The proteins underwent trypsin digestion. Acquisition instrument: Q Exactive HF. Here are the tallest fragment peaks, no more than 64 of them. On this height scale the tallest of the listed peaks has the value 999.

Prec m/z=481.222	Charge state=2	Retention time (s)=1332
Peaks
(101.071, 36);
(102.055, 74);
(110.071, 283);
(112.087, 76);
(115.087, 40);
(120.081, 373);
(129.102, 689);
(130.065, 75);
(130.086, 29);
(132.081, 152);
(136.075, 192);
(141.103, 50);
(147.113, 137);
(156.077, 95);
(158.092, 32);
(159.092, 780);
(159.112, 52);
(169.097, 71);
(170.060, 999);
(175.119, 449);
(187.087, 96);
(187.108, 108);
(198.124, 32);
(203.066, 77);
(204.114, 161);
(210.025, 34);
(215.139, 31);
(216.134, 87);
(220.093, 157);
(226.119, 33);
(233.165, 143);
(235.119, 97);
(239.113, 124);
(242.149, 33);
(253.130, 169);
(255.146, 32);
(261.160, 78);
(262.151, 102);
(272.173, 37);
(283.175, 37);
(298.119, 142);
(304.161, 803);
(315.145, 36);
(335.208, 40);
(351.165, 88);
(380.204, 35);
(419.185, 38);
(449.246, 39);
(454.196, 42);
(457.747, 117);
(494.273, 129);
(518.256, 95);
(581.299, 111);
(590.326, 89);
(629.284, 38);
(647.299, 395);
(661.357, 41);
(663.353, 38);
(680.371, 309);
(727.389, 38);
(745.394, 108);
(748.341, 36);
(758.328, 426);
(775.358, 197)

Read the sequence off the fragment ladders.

The neutral mass calculated from the precursor m/z 481.222 and charge 2+ is 960.429 Da.

The y series goes from the C-terminus, and its starting value is water plus a proton (19.018):
y1 175.119: +156.101 = R
y2 304.161: +129.042 = E
y3 419.185: +115.024 = D
y4 518.256: +99.071 = V
y5 647.299: +129.043 = E
y6 775.358: +128.059 = Q
Subtracting the last y ion from MH+: 186.08 = W

matched_peptide = WQEVDER; calculated_mass = 960.430 Da.

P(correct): 0.99
Matched peaks: y1 = 175.119; y2 = 304.161; y3 = 419.185; y4 = 518.256; y5 = 647.299; y6 = 775.358; b2 = 315.145; y1-NH3 = 158.092; y5-H2O = 629.284; y6-NH3 = 758.328; b2-NH3 = 298.119; immonium Q = 101.071; immonium E = 102.055; immonium R-NH3 = 112.087; immonium W = 159.092